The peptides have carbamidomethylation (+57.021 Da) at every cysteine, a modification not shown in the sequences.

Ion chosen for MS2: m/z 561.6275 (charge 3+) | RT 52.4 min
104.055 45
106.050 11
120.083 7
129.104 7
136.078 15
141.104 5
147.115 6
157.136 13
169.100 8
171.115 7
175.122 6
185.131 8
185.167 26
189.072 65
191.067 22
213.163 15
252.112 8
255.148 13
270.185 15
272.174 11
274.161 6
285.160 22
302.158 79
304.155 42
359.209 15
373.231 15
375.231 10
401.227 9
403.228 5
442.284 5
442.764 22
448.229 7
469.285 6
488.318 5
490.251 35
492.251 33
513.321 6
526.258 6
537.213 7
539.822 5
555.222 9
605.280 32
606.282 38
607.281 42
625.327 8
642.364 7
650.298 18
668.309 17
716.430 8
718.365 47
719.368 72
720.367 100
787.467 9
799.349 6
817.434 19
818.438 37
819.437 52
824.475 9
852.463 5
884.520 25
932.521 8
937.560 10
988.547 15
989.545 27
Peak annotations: [(147.115, "y1 +K"), (488.318, "y4 +EVI"), (716.430, "y6 +ID"), (787.467, "y7 +A"), (884.520, "y8 +P"), (442.764, "y8(2+)"), (252.112, "b2 +NH"), (555.222, "b5 +SES"), (668.309, "b6 +L"), (799.349, "b7 +M"), (129.104, "y1-H2O"), (537.213, "b5-H2O"), (650.298, "b6-H2O"), (104.055, "M immonium")]
Possible peptides:
1. NHSESLMPAIDEVIK [90%]
Molecular formula: C72H119N19O25S | Theoretical neutral mass: 1681.8345 Da | Mass error: +15.5 ppm | Explained intensity: 15% | Protein: tRNA (Adenosine(37)-N6)-threonylcarbamoyltransferase complex dimerization subunit type 1 TsaB (tsaB, A0A2R7ZWK3) | Order not shown by the fragments: N1-H2, S3-S5, I10-D11, E12-I14

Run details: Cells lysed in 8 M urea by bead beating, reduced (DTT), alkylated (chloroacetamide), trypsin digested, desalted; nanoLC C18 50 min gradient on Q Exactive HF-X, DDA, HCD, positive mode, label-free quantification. Conditions of this sample: material: bacterial cells; medium: meat simulation medium; time: exponential growth phase. The proteins had been digested by trypsin. How were the spectra acquired? On Q Exactive HF-X, using HCD.